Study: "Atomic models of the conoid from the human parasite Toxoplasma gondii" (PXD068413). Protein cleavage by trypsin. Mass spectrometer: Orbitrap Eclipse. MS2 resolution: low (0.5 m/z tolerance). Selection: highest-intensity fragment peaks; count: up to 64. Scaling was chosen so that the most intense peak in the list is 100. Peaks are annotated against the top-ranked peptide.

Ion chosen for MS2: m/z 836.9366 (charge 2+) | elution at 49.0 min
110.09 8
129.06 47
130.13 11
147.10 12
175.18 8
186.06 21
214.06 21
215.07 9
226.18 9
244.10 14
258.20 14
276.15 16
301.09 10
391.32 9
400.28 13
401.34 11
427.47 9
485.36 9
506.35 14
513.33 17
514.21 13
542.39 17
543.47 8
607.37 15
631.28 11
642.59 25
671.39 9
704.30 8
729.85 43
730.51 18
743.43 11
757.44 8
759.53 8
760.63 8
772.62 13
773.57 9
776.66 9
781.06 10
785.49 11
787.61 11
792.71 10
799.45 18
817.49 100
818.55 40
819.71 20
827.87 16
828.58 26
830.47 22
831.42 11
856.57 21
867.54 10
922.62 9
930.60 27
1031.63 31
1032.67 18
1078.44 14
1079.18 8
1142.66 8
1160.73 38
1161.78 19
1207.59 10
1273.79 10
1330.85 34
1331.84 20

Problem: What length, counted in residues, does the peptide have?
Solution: The peptide has 15 residues.

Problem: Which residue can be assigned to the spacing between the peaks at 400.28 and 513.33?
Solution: Gap 113.05: leucine or isoleucine (L/I), residue mass 113.08.

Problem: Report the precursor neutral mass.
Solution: Subtract 1.00728 from the m/z and multiply the result by 2: 1671.859 Da.

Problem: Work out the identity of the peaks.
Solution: 147.10 [y_1 +K] | 276.15 [y_2 +E] | 391.32 [y_3 +D] | 506.35 [y_4 +D] | 607.37 [y_5 +T] | 817.49 [y_7 +PL] | 930.60 [y_8 +L] | 1031.63 [y_9 +T] | 1160.73 [y_10 +E] | 1273.79 [y_11 +L] | 1330.85 [y_12 +G] | 729.85 [y_13^2+ +K] | 787.61 [y_14^2+ +D] | 400.28 [b_4] | 513.33 [b_5 +L] | 642.59 [b_6 +E] | 743.43 [b_7 +T] | 856.57 [b_8 +L] | 129.06 [y_1-H2O] | 258.20 [y_2-H2O] | 799.45 [y_7-H2O] | 1142.66 [y_10-H2O] | 485.36 [a_5] | 818.55 [y_7 13C] | 1032.67 [y_9 13C] | 1161.78 [y_10 13C] | 1331.84 [y_12 13C]

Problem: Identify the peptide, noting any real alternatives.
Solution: VDKGLETLPLTDDEK
Posterior probability: 99%
Not ruled out: none